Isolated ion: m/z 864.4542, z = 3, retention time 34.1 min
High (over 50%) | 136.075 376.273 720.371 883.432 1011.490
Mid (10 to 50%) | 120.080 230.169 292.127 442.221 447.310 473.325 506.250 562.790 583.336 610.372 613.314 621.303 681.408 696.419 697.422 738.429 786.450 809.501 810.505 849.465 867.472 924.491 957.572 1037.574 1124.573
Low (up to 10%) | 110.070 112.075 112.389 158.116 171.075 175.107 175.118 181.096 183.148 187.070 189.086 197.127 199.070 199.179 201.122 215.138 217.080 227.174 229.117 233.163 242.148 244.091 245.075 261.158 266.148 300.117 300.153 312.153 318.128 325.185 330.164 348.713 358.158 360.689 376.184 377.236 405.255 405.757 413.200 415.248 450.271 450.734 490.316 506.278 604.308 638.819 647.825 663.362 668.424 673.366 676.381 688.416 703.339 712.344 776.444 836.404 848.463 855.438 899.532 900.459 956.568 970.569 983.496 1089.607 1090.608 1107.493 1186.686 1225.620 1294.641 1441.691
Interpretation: (tmt)-FEDVYQLTSELLGEGAYAK(tmt)
Confidence: very high
Also possible: -
PTMs: a TMT 6/10/11-plex tag on the N-terminus and a TMT 6/10/11-plex tag on K19 | Formula: C113[13C]8H185N23[15N]2O37 | Precursor error: -6.3 ppm | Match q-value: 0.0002
Annotation:
120.080  imm. F
136.075  imm. Y
171.075  int TS-H2O
187.070  int GE
189.086  int TS
197.127  int LT-H2O
199.070  int SE-H2O
199.179  int LL-CO
215.138  int LT
217.080  int SE
227.174  int LL
230.169  intact tag
242.148  int QL
244.091  int GEG
245.075  int ED
292.127  int YQ
300.117  int TSE-H2O
300.153  int LGE
312.153  int SEL-H2O
318.128  int TSE
330.164  int SEL
376.273  y1
377.236  b1
447.310  y2
506.278  b2
610.372  y3
621.303  b3
681.408  y4
720.371  b4
738.429  y5
849.465  y6-H2O
855.438  a5
867.472  y6
883.432  b5
924.491  y7
983.496  a6
1011.490  b6
1037.574  y8
1124.573  b7
1225.620  b8
1294.641  b9-H2O
1441.691  b10
Likely also present: (tmt)-SLQDIIAILGM(ox)DELSEEDK(tmt), 3+, precursor 865.12. Ions: b4 673.366, b5 786.450, b6 899.532, b7 970.569

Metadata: Proteins were cut into peptides with trypsin. Fragmentation by HCD.